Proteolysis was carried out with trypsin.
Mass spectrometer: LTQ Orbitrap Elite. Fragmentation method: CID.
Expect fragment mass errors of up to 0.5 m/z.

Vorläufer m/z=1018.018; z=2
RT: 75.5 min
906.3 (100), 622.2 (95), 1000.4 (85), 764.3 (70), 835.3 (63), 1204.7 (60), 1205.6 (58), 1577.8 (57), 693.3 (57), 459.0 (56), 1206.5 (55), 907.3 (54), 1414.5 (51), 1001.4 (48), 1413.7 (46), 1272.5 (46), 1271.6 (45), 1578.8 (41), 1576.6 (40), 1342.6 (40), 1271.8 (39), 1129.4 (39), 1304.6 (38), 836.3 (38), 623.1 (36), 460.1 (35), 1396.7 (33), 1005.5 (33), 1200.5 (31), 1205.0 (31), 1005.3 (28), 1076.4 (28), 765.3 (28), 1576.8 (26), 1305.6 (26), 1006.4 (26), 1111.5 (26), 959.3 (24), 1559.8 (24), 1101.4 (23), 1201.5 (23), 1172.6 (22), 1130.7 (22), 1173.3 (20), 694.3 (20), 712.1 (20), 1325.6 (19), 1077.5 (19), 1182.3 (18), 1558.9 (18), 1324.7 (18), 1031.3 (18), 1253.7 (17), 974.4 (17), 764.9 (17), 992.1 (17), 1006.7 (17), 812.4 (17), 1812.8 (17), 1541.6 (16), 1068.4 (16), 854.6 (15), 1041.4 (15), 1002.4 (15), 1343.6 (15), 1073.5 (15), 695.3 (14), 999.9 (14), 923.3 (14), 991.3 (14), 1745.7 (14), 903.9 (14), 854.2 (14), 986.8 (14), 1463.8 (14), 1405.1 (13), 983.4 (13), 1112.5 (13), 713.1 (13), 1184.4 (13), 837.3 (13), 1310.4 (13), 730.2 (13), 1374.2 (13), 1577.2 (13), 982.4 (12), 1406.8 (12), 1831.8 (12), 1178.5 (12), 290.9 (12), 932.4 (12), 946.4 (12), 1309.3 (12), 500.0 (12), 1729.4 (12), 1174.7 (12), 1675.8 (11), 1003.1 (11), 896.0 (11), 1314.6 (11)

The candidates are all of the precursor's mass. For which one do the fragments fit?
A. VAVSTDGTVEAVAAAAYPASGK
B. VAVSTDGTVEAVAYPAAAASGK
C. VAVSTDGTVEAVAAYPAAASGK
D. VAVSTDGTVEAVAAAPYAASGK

Choice A, VAVSTDGTVEAVAAAAYPASGK.

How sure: 99%
Annotated peaks: 290.9: y_3, 459.0: y_5, 622.2: y_6, 623.1: y_6 isotope, 693.3: y_7, 694.3: y_7 isotope, 764.3: y_8, 812.4: b_9-H2O, 835.3: y_9, 836.3: y_9 isotope, 906.3: y_10, 907.3: y_10 isotope, 959.3: b_10, 1005.5: y_11, 1006.4: y_11 isotope, 1076.4: y_12, 1077.5: y_12 isotope, 1111.5: b_12-H2O, 1112.5: b_12-H2O isotope, 1129.4: b_12, 1200.5: b_13, 1201.5: b_13 isotope, 1253.7: b_14-H2O, 1271.6: b_14, 1304.6: y_14, 1305.6: y_14 isotope, 1324.7: b_15-H2O, 1342.6: b_15, 1343.6: b_15 isotope, 1413.7: b_16, 1576.6: b_17, 1577.8: y_17, 1578.8: y_17 isotope, 1831.8: b_20